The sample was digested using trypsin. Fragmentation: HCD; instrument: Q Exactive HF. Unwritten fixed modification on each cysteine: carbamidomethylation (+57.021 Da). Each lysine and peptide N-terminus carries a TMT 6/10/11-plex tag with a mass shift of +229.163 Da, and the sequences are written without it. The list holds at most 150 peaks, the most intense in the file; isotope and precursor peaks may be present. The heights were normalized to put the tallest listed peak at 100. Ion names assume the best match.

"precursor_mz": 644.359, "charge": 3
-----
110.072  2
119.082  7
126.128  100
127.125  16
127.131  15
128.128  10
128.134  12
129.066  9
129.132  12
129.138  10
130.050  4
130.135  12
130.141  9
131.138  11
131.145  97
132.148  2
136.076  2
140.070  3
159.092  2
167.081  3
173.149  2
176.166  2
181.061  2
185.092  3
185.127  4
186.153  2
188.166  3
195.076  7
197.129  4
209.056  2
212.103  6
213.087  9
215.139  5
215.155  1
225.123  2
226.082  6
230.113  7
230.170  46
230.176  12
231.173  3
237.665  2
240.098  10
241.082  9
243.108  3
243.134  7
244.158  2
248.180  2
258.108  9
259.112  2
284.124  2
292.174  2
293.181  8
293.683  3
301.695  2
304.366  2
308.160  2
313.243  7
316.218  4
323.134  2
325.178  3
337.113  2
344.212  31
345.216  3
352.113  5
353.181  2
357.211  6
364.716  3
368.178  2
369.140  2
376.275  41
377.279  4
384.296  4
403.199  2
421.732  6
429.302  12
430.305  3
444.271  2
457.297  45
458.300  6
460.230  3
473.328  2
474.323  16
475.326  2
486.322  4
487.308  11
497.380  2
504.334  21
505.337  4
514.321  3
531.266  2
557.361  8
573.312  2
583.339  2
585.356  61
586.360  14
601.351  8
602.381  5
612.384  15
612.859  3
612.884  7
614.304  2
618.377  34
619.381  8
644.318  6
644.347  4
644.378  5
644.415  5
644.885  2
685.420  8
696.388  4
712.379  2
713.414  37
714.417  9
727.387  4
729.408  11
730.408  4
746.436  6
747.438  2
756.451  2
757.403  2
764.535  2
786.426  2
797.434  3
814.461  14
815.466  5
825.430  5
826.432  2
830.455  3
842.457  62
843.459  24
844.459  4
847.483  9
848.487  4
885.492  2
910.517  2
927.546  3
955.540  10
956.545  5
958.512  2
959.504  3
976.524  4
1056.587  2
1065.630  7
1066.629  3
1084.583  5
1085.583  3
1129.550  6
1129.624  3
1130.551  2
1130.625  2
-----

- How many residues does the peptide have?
  The peptide has 12 residues.

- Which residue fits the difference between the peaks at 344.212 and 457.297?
  It works out to 113.085, which fits leucine or isoleucine (L/I) (residue mass 113.084).

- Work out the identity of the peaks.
  126.13 -> reporter | 127.13 -> reporter | 127.13 -> reporter | 128.13 -> reporter | 128.13 -> reporter | 129.13 -> reporter | 129.14 -> reporter | 130.14 -> reporter | 130.14 -> reporter | 131.14 -> reporter | 131.15 -> reporter | 132.15 -> reporter isotope | 212.10 -> internal-TQ-H2O | 215.14 -> internal-EL-CO | 225.12 -> internal-EL-H2O | 230.11 -> internal-TQ | 230.17 -> tag ion | 231.17 -> tag ion isotope | 240.10 -> internal-QE-H2O | 243.11 -> internal-QN | 243.13 -> internal-EL | 244.16 -> y2-NH3++ | 258.11 -> internal-QE | 259.11 -> internal-QE isotope | 316.22 -> a1+ | 344.21 -> b1+ | 345.22 -> b1+ isotope | 376.28 -> y1+ | 377.28 -> y1+ isotope | 429.30 -> a2+ | 430.31 -> a2+ isotope | 457.30 -> b2+ | 458.30 -> b2+ isotope | 486.32 -> y2-H2O+ | 487.31 -> y2-NH3+ | 504.33 -> y2+ | 505.34 -> y2+ isotope | 557.36 -> a3+ | 585.36 -> b3+ | 586.36 -> b3+ isotope | 601.35 -> y3-NH3+ | 618.38 -> y3+ | 619.38 -> y3+ isotope | 685.42 -> a4+ | 696.39 -> b4-NH3+ | 713.41 -> b4+ | 714.42 -> b4+ isotope | 729.41 -> y4-NH3+ | 730.41 -> y4-NH3+ isotope | 746.44 -> y4+ | 747.44 -> y4+ isotope | 814.46 -> a5+ | 815.47 -> a5+ isotope | 825.43 -> b5-NH3+ | 826.43 -> b5-NH3+ isotope | 830.46 -> y5-NH3+ | 842.46 -> b5+ | 843.46 -> b5+ isotope | 844.46 -> b5+ 2nd isotope | 847.48 -> y5+ | 848.49 -> y5+ isotope | 927.55 -> a6+ | 955.54 -> b6+ | 956.55 -> b6+ isotope | 958.51 -> y6-H2O+ | 959.50 -> y6-NH3+ | 976.52 -> y6+ | 1056.59 -> a7+ | 1084.58 -> b7+ | 1085.58 -> b7+ isotope

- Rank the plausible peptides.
  NLQQELETQNQK
Reliability: high

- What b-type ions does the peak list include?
  b1, b2, b3, b4, b5, b6 and b7.

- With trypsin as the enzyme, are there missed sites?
  The peptide contains none.

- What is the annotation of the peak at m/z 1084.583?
  m/z: 1084.583 | Ion: b7+ | Description: the first 7 residues (NLQQELE), charge 1+

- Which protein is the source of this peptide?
  Kinesin-like protein KIF23 (KIF23, Q02241), residues 588 to 599.